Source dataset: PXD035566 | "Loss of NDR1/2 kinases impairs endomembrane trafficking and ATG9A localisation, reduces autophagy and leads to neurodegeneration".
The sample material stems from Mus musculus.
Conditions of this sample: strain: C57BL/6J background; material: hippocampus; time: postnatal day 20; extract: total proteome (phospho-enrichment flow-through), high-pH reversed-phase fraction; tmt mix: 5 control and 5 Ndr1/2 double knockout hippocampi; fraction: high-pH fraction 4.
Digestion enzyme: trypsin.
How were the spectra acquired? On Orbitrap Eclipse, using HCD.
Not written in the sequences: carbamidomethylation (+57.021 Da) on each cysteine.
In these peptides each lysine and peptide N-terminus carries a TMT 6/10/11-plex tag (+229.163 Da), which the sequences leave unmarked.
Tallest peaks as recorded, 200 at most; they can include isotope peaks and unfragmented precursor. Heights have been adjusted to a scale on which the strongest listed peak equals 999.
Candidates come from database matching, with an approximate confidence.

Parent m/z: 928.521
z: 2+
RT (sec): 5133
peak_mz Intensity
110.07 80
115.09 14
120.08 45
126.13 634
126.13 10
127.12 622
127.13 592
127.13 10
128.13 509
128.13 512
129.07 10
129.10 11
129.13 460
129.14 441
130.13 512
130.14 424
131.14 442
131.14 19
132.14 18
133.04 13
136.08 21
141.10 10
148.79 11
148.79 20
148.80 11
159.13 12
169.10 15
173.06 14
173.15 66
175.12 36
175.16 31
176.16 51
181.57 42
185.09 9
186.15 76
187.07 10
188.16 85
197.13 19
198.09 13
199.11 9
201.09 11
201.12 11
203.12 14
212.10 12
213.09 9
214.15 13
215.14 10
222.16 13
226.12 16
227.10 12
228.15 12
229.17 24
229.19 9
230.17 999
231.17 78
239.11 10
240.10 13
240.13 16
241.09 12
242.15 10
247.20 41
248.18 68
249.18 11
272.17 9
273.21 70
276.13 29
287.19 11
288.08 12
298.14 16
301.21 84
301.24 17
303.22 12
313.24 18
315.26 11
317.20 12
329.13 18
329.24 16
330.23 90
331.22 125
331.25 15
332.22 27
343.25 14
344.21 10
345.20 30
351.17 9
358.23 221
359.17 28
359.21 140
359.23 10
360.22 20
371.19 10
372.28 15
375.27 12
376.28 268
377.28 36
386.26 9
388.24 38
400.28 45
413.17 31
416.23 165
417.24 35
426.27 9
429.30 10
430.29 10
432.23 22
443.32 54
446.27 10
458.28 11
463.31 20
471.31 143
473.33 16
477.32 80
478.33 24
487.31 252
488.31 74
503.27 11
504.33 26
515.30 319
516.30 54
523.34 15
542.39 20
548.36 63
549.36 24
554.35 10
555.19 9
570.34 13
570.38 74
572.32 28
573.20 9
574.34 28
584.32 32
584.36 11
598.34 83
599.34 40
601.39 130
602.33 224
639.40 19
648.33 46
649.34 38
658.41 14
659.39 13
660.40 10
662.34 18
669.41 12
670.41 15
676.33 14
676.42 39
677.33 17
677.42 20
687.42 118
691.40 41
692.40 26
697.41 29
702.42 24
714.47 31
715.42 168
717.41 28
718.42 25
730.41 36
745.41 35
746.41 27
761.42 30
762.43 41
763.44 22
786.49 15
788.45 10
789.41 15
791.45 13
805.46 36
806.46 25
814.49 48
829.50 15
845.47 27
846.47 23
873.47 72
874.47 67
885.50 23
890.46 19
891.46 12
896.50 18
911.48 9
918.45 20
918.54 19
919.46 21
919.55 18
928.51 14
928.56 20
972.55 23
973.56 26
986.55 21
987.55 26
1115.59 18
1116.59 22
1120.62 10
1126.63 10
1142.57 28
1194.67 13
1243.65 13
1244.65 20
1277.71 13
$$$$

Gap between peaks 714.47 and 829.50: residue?
The spacing of 115.03 matches aspartate (D), whose residue mass is 115.03.

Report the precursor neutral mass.
With 1.00728 as the proton mass, (m/z − 1.00728) × 2 = 1855.027 Da.

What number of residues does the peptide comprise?
Length: 12 residues.

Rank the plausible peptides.
QLVCPAEDLPQK (99%)

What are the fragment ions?
376.28 [y1]; 504.33 [y2]; 601.39 [y3]; 714.47 [y4]; 829.50 [y5]; 1126.63 [y8]; 358.23 [b1]; 471.31 [b2]; 570.38 [b3]; 730.41 [b4]; 1142.57 [b8]; 487.31 [y2-NH3]; 584.36 [y3-NH3]; 330.23 [a1]; 443.32 [a2]; 542.39 [a3]; 702.42 [a4]; 298.14 [int(PAE)]; 329.13 [int(CPA)]; 413.17 [int(PAED)]; 133.04 [immonium C(cam)]; 230.17 [whole tag]; 126.13 [reporter ion]; 126.13 [reporter ion]; 127.12 [reporter ion]; 127.13 [reporter ion]; 127.13 [reporter ion]; 128.13 [reporter ion]; 128.13 [reporter ion]; 129.13 [reporter ion]; 129.14 [reporter ion]; 130.13 [reporter ion]; 130.14 [reporter ion]; 131.14 [reporter ion]; 131.14 [reporter ion]; 132.14 [reporter ion 13C]; 231.17 [whole tag 13C]; 359.23 [b1 13C]; 377.28 [y1 13C]; 488.31 [y2-NH3 13C]
Looks chimeric with: EGVM[Oxidation]FQIEQATK (2+), giving 416.23 [b2]; 477.32 [y2]; 515.30 [b3]; 548.36 [y3]; 662.34 [b4]; 676.42 [y4]; 805.46 [y5]; 918.54 [y6]